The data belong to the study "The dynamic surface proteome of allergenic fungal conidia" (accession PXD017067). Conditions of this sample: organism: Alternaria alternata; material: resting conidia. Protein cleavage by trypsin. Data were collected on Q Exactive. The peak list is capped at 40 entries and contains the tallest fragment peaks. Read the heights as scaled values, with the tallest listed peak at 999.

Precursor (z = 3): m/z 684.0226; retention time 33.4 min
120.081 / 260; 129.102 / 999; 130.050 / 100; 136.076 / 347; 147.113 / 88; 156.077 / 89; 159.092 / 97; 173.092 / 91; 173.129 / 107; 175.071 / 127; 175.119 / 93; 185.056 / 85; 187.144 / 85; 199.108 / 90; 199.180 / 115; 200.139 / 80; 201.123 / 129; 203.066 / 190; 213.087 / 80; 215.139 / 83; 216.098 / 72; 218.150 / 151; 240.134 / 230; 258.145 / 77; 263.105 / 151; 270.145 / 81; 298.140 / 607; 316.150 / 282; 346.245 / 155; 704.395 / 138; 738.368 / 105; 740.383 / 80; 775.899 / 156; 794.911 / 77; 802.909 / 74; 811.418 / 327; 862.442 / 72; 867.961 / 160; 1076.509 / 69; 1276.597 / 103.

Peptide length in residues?
A total of 19 residues.

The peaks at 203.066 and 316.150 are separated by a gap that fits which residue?
With a residue mass of 113.084, leucine or isoleucine (L/I) matches the gap of 113.084.

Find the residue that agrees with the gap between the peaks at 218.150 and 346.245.
The gap comes to 128.095. The residue that fits is lysine (K), residue mass 128.095.

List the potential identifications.
DSLLAAVRDNYQSAAEKAK (confidence 99%)

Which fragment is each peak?
- y1-18, 129.102
- imm Y, 136.076
- y1, 147.113
- a2, 175.071
- b2-18, 185.056
- y2-18, 200.139
- y2-17, 201.123
- b2, 203.066
- internal QS, 216.098
- y2, 218.150
- internal EK-18, 240.134
- internal EK, 258.145
- b3-18, 298.140
- b3, 316.150
- y3, 346.245
- y7, 704.395
- y13(2+), 740.383
- y14(2+), 775.899
- y15-17(2+), 802.909
- y15(2+), 811.418
- y16(2+), 867.961

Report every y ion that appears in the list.
y1, y2, y3, y7, y13, y14, y15 and y16.

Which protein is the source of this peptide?
Stress response protein ish1 (AA0117_g1627, A0A4Q4NWH2, Alternaria alternata), residues 158 to 176 (other genes whose proteins hold it: 1).